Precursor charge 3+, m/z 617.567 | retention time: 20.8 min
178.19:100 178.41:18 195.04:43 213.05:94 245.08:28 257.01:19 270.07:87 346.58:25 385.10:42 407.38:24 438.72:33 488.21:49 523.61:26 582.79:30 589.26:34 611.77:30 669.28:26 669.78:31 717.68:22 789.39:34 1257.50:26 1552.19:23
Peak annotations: 789.39 is y7 | 438.72 is y8 2+ +S | 611.77 is y11 2+ +GC(cam)E | 669.28 is y12 2+ +D | 213.05 is b2 +DN(-nh3) | 270.07 is b3 +G | 385.10 is b4 +D | 195.04 is b2-H2O | 245.08 is int. DE | 669.78 is y12 2+ M+1
Sequences that fit:
1. DN(-nh3)GDEDGC(cam)ESGPHDVHK (40%)

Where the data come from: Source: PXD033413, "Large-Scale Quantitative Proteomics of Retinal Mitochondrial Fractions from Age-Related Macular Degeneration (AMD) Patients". The biological source of the sample is Homo sapiens. The digest was prepared with trypsin. Acquisition was done on Orbitrap Fusion Lumos.